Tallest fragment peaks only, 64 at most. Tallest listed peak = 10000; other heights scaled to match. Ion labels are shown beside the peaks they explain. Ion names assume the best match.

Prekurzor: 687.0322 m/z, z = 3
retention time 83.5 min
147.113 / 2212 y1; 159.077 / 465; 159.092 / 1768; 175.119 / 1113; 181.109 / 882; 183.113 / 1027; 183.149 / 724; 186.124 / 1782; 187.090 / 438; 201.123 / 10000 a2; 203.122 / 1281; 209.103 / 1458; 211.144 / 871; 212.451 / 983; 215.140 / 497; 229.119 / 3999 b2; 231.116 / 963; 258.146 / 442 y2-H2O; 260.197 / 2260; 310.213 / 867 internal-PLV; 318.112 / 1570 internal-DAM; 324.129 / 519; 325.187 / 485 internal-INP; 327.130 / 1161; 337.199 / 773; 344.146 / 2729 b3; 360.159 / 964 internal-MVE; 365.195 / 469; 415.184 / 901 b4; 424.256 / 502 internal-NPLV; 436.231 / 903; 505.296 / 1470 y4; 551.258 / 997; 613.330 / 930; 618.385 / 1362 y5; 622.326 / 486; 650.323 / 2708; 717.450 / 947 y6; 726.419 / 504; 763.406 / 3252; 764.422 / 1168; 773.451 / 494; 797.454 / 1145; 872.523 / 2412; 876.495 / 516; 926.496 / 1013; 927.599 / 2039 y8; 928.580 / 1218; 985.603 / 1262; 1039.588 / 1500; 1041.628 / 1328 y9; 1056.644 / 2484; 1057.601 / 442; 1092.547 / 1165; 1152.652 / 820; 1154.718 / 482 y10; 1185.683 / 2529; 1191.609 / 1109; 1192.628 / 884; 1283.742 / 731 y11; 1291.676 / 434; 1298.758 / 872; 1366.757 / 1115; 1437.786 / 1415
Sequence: DLDAMMVEINPLVITKEK
Certainty: 99%
Chemical formula: C90H155N21O29S2
Precursor mass error: +0.3 ppm
Cleavages seen: 11 of 17
Observed mass: 2058.075 Da

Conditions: Origin (species): Hyphomicrobium sp. MC8b. Experimental condition: strain: MC8b; material: cells; medium: mineral minimal medium; time: exponential phase; genome: PRJEB40967. Enzymatic digestion was performed using trypsin. Instrument | Q Exactive HF.